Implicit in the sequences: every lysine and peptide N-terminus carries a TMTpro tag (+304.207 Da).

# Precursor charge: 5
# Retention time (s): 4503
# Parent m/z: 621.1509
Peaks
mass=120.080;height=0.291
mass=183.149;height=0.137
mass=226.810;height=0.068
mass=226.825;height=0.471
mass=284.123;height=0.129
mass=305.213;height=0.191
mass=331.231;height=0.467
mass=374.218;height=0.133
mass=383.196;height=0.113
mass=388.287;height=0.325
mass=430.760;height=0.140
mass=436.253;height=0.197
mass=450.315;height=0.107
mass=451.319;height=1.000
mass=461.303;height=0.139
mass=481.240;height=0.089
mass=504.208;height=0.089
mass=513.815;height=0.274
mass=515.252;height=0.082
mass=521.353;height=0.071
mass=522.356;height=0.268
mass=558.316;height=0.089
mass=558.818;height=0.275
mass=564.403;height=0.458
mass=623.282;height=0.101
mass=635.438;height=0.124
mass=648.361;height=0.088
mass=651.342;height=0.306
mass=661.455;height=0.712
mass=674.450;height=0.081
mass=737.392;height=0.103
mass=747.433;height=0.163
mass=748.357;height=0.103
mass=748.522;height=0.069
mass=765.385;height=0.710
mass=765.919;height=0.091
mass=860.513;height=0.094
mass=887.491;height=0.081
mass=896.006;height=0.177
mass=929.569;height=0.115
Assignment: MTNNPPSAQIKPGEYGFPLK (prob. 90%)
Formula: C123[13C]21H228N28[15N]6O38S
Calculated monoisotopic mass: 3100.7201 Da
Backbone bonds with an ion: 8 of 19
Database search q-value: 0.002
Measured neutral mass: 3100.718 Da
Stretches of unproven order: T2-N3, P6-K11, P12-F17
Marked peaks: y1 451.319, y3 661.455, b4 765.385, y3(2+) 331.231, y2 564.403, b3 651.342, immonium F 120.080, b1 436.253, cleaved tag 305.213, b11(2+) 896.006, y15(3+) 747.433, internal PGE 284.123, internal PSAQIK 929.569, a4 737.392, b4-17 748.357, internal PGEYG 504.208, internal PPSAQ 481.240, internal QIK 674.450, b11-17(2+) 887.491

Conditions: Digestion was done with trypsin. Data were collected on Orbitrap Fusion Lumos.